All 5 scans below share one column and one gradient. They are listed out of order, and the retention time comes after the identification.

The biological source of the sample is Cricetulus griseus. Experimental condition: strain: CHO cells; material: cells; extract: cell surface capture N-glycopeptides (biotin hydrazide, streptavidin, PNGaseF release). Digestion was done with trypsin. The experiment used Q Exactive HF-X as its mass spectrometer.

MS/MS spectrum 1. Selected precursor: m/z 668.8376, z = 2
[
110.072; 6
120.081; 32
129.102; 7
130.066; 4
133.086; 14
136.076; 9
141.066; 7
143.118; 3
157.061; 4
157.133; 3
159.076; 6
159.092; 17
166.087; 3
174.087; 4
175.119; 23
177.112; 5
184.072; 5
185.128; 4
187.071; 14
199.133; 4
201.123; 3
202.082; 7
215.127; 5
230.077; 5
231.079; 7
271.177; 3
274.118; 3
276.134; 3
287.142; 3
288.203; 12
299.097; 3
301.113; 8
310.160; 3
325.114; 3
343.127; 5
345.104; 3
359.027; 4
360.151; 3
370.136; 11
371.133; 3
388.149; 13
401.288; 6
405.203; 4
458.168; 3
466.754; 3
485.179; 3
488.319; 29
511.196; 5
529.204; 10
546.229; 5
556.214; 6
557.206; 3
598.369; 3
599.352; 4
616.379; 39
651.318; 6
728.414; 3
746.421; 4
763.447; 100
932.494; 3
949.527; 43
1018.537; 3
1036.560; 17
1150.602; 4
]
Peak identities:
ion	m/z
immonium F	120.081
a2	159.076
immonium W	159.092
internal-NS-CO	174.087
y1	175.119
internal-NS-H2O	184.072
b2	187.071
internal-SI	201.123
internal-NS	202.082
internal-N[+0.9840]N	230.077
y2-NH3	271.177
internal-SW	274.118
internal-FQ	276.134
y2	288.203
b3	301.113
a4	360.151
b4-H2O	370.136
b4	388.149
y3	401.288
y7-NH3++	466.754
y4	488.319
b5-H2O	556.214
b5-NH3	557.206
y5-H2O	598.369
y5-NH3	599.352
y5	616.379
y6-NH3	746.421
y6	763.447
y7-NH3	932.494
y7	949.527
y8	1036.560
y9	1150.602
Interpretation: AN[+0.9840]NSWFQSILR
Estimated confidence: very strong, 98%
Retention time: 76.2 min

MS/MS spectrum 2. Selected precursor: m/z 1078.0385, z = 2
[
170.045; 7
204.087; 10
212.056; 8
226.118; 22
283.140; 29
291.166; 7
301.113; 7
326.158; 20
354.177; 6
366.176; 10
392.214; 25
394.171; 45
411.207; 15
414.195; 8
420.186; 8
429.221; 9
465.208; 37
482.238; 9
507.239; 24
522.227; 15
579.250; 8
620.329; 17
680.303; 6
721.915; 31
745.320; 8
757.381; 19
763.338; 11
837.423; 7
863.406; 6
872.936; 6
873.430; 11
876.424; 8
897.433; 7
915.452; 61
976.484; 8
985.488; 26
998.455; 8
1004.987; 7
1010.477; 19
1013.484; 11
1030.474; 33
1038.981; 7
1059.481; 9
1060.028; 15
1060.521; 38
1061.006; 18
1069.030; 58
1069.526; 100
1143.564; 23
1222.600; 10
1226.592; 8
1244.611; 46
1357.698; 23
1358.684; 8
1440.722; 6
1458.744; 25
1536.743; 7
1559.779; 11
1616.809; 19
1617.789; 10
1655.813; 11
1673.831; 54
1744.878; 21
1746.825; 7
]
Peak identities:
ion	m/z
internal-PQ	226.118
b3	283.140
y3	291.166
internal-GPQA	354.177
internal-HLD	366.176
y4	392.214
b4-NH3	394.171
b5-NH3	465.208
b5	482.238
y5	507.239
b6-NH3	522.227
b7-NH3	579.250
y6	620.329
b8-NH3	680.303
y7	757.381
y17++	837.423
y18++	872.936
b18-H2O++	873.430
y9-H2O	897.433
y9	915.452
y20-H2O++	976.484
y20++	985.488
b21++	1004.987
y10	1030.474
precursor-H2O++	1069.030
precursor-NH3++	1069.526
y11	1143.564
b13-H2O	1222.600
y12-H2O	1226.592
y12	1244.611
y13	1357.698
y14-H2O	1440.722
y14	1458.744
y15	1559.779
y16	1616.809
y17-H2O	1655.813
y17	1673.831
y18	1744.878
b18-NH3	1746.825
Interpretation: QGPQAGGTTLTIN[+0.9840]GTHLDTGSK
Estimated confidence: very strong, 99%
Retention time: 48.3 min

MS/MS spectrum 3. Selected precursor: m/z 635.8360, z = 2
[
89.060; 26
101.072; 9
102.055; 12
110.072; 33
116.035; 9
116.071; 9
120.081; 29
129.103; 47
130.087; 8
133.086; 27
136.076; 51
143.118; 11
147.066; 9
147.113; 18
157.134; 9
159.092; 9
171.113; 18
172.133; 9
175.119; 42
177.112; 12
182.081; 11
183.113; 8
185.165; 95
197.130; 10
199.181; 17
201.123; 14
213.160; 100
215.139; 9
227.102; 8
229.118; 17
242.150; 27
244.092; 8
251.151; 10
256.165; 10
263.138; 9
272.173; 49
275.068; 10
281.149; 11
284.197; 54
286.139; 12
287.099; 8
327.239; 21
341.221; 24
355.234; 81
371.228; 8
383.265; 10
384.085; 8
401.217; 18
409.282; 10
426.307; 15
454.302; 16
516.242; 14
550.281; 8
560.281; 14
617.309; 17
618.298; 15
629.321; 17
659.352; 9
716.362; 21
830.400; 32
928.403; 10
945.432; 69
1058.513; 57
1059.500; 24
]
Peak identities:
ion	m/z
immonium E	102.055
y1	175.119
a2	185.165
b2	213.160
y2	272.173
y3	401.217
y4	516.242
y5	629.321
y6	716.362
y7	830.400
y8-NH3	928.403
y8	945.432
y9	1058.513
Interpretation: VLIN[+0.9840]NSLDEPR
Estimated confidence: very strong, 98%
Retention time: 46.0 min

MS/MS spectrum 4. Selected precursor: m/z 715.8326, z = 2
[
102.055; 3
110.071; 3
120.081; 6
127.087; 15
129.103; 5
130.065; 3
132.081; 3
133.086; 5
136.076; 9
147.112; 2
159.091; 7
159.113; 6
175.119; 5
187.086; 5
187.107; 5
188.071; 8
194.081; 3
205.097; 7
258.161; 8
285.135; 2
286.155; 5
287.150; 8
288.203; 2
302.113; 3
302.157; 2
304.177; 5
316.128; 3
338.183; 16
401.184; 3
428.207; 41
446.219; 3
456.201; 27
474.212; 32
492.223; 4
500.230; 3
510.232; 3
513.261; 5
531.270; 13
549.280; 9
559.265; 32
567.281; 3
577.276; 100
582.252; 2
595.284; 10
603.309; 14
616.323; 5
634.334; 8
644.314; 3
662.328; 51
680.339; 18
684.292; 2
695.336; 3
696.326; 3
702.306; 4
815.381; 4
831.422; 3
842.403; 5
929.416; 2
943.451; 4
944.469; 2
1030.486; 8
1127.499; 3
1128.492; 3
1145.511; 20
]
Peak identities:
ion	m/z
immonium E	102.055
immonium F	120.081
immonium Y	136.076
immonium W	159.091
y1	175.119
a2	258.161
b2	286.155
y2	338.183
b3	401.184
y4	582.252
y5	695.336
y6	842.403
y7	943.451
y8	1030.486
y9-H2O	1127.499
y9-NH3	1128.492
y9	1145.511
Interpretation: VWN[+0.9840]STFIEDYR
Estimated confidence: very strong, 99%
Retention time: 66.6 min

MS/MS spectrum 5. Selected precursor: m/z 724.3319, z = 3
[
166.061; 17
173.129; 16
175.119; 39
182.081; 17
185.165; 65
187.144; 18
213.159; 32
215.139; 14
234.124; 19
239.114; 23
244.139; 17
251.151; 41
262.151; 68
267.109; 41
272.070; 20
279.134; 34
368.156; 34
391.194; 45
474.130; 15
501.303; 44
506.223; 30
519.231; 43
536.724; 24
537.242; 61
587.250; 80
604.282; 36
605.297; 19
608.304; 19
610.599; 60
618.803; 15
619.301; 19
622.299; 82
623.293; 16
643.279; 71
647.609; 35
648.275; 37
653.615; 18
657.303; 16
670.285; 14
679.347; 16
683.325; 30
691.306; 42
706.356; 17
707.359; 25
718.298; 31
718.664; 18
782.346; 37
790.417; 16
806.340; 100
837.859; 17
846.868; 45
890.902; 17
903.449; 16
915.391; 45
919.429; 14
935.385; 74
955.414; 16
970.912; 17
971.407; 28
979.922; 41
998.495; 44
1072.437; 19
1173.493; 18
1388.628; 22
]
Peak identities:
ion	m/z
y1	175.119
a2	185.165
b2	213.159
internal-TH	239.114
y2-H2O	244.139
y2	262.151
internal-EH	267.109
internal-THE	368.156
y3	391.194
y4	506.223
y8++	536.724
y9++	587.250
b5	608.304
y14+++	610.599
b10++	618.803
b10++ M+1	619.301
y5	643.279
y15+++	653.615
b11++	683.325
y16+++	691.306
y11++	718.298
precursor-NH3+++	718.664
y12++	782.346
y6	806.340
y13-H2O++	837.859
y13++	846.868
b14++	890.902
y14++	915.391
y7	935.385
b15++	955.414
y15-H2O++	970.912
y15-NH3++	971.407
y15++	979.922
b8	998.495
y8	1072.437
y9	1173.493
Interpretation: VLEHEKFDTHEYHN[+0.9840]ESR
Estimated confidence: very strong, 99%
Retention time: 50.6 min